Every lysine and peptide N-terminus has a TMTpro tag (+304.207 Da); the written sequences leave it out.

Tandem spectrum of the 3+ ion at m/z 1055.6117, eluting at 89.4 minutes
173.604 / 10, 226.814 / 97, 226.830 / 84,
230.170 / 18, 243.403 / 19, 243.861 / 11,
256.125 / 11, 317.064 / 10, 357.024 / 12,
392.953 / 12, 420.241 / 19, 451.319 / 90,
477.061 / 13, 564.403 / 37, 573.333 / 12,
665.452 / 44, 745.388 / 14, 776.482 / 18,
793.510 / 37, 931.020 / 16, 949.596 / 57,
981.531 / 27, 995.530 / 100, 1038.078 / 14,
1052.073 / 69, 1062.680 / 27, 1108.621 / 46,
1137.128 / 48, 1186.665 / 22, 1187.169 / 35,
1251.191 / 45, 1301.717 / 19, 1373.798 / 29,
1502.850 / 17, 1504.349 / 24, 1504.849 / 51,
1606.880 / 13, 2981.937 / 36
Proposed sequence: DIANTGLRPVMTLSSEIIGVQTLK
ID confidence: very likely, 90%
PTMs: only the fixed ones
Molecular formula: C127[13C]14H244N32[15N]4O42S
Calculated monoisotopic mass: 3163.8136 Da
Share of listed intensity explained: 53%
Bonds covered: 11 of 23
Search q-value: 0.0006
Measured neutral mass: 3163.813 Da
Residues the ladder does not order: I2-R8, P9-S15
Matched peaks:
451.32,y1
564.40,y2
665.45,y3
793.51,y4
949.60,y6
1062.68,y7
420.24,b1
573.33,b8++
931.02,b15++
995.53,b16++
1052.07,b17++
1108.62,b18++
1137.13,b19++
1186.67,b20++
776.48,y4-NH3
1187.17,b20++ M+1

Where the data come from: The peptides result from digestion with trypsin. Instrument | Orbitrap Fusion Lumos.